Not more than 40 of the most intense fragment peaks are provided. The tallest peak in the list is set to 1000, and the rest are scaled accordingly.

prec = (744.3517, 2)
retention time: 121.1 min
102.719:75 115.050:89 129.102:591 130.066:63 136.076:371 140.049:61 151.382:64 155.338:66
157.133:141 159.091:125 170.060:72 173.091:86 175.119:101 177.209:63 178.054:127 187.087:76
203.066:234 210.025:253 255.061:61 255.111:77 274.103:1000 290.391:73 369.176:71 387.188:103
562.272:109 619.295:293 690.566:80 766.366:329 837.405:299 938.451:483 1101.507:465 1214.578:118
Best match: SDALYTAFGGLGC[+57.0215]R (prob. 99%)
Modifications: carbamidomethylation on C13
Elemental formula: C64H98N18O21S
Calculated mass: 1486.6875 Da
Explained intensity: 65%
Cleavages seen: 9 of 13
Species: Leishmania tarentolae
Residues whose order the peaks leave open: S1-D2, G10-C13
What each peak is:
115.050: int(GG)
136.076: Imm-Y
173.091: int(TA)
175.119: y1+
203.066: b2+
274.103: b3+
369.176: b4-H2O+
387.188: b4+
562.272: y5+
619.295: y6+
766.366: y7+
837.405: y8+
938.451: y9+
1101.507: y10+

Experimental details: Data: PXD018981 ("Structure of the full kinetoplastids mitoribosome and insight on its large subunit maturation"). Organisms in this study: Leishmania tarentolae and Trypanosoma cruzi cruzi. Digestion was done with trypsin. Spectra were acquired by HCD fragmentation; the instrument was Q Exactive.